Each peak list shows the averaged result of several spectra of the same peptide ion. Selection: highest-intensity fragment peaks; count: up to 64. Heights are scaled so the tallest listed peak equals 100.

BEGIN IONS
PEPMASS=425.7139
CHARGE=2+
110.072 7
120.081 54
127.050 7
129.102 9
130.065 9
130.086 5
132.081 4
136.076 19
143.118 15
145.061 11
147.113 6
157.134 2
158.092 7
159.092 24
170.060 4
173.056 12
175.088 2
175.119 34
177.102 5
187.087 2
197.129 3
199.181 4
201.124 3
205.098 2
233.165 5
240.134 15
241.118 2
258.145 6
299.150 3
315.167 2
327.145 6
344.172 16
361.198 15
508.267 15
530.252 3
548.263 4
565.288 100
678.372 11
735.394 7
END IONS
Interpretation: N(deam)GLGFWR
Assignment confidence: 99%
Other contenders: -
Mods: deamidation on N1; Theoretical neutral mass: 849.4133 Da; Protein: Fatty acid oxidation complex subunit alpha (fadB, P21177); Position in protein: 585-591; Protein's organism: Escherichia coli
Peak labels: imm(F) = 120.081, a(2) = 145.061, y(1)-NH3 = 158.092, imm(W) = 159.092, b(2) = 173.056, y(1) = 175.119, internal GF-CO = 177.102, internal GF = 205.098, a(3) = 258.145, y(2)-NH3 = 344.172, y(2) = 361.198, y(3) = 508.267, y(4)-NH3 = 548.263, y(4) = 565.288, y(5) = 678.372, y(6) = 735.394

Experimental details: Species: Escherichia coli. MS/MS fragmentation: HCD.